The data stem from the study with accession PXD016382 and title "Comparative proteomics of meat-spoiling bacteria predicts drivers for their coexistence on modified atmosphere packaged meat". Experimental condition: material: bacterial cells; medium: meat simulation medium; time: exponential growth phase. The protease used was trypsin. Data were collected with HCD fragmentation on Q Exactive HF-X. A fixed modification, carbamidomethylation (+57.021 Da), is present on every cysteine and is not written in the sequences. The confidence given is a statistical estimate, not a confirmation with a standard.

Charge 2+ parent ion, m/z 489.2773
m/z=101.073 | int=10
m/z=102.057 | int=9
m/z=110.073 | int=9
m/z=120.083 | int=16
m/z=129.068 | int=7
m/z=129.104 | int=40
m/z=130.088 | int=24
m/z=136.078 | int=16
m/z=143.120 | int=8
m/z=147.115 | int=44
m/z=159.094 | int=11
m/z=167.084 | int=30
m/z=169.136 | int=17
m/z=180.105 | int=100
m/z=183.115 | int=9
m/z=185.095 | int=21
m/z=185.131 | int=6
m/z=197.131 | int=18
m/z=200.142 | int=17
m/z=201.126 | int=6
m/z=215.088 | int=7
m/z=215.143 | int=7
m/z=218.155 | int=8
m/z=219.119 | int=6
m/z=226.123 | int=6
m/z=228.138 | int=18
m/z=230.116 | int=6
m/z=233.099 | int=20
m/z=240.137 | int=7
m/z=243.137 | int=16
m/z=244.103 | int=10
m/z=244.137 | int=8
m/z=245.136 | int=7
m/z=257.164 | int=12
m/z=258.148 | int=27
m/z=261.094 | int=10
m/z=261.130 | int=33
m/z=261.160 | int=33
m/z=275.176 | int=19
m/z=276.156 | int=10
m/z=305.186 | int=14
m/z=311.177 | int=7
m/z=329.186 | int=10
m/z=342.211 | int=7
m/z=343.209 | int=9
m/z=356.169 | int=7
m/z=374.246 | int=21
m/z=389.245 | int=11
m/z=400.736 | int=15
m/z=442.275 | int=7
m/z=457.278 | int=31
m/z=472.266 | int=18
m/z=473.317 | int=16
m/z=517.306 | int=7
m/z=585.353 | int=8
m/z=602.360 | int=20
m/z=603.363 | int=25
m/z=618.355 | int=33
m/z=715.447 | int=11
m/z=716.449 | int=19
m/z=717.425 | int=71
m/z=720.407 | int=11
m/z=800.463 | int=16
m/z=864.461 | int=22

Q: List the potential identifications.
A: LM(+15.99)VTQLEK
P(correct): 0.99

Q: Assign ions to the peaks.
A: 147.115 y1 | 389.245 y3 | 517.306 y4 | 618.355 y5 | 717.425 y6 | 864.461 y7 | 261.130 b2 | 129.104 y1-18 | 130.088 y1-17 | 258.148 y2-18 | 800.463 y7-64 | 197.131 b2-64 | 457.278 prec-64(2+) | 311.177 VTQ-18 internal | 329.186 VTQ internal | 442.275 VTQL internal | 101.073 imm Q | 102.057 imm E

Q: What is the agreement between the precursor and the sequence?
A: The calculated m/z comes out at 489.2704, for an error of +14.0 ppm.

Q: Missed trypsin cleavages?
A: The peptide contains none.

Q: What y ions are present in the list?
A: y1, y3, y4, y5, y6 and y7.